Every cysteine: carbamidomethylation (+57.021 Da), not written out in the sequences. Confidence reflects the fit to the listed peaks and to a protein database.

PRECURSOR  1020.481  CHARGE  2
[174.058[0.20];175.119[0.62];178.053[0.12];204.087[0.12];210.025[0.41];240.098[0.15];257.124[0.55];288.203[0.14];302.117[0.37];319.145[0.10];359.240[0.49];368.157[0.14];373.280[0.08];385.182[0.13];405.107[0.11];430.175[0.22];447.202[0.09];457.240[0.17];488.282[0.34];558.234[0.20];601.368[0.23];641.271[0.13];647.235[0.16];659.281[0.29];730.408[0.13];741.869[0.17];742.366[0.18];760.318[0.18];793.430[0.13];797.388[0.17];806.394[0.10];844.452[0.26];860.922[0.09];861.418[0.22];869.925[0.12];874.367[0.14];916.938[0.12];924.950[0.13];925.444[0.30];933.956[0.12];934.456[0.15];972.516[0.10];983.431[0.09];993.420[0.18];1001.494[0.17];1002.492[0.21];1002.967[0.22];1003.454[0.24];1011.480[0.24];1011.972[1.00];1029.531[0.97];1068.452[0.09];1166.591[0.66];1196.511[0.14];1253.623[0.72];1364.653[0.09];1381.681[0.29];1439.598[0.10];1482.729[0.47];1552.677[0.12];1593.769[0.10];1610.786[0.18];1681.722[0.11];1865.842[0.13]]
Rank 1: (+42.01)-MQQQTQSHGQNEIEALR
Chance of being right: 99%
Elemental formula: C82H134N28O31S
Calculated mass: 2038.9491 Da
Taxon: Porites lobata
Annotation: 175.119 (y1); 288.203 (y2); 359.240 (y3); 488.282 (y4); 601.368 (y5); 730.408 (y6); 844.452 (y7); 972.516 (y8); 1029.531 (y9); 1166.591 (y10); 1253.623 (y11); 1381.681 (y12); 1482.729 (y13); 741.869 (y13++); 1610.786 (y14); 869.925 (y15++); 933.956 (y16++); 174.058 (b1); 302.117 (b2); 430.175 (b3); 558.234 (b4); 659.281 (b5); 874.367 (b7); 1068.452 (b9); 1196.511 (b10); 1439.598 (b12); 1552.677 (b13); 1681.722 (b14); 1865.842 (b16); 1364.653 (y12-NH3); 1593.769 (y14-NH3); 797.388 (y14-NH3++); 860.922 (y15-H2O++); 861.418 (y15-NH3++); 924.950 (y16-H2O++); 925.444 (y16-NH3++); 641.271 (b5-H2O); 993.420 (b8-H2O); 1011.480 (parent-H2O++); 1011.972 (parent-NH3++); 257.124 (int(QQ)); 385.182 (int(QQQ)); 742.366 (y13++ isotope); 934.456 (y16++ isotope)

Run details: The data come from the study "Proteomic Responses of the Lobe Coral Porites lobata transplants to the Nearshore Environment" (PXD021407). Sample organism: Porites lobata. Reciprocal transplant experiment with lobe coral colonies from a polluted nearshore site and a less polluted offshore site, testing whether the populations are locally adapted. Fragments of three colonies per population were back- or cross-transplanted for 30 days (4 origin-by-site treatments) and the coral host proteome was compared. Conditions of this sample: material: coral fragment; extract: host S9 post-mitochondrial protein fraction, tryptic digest. The proteins had been digested by trypsin. Instrument: Q Exactive (fragmentation by HCD).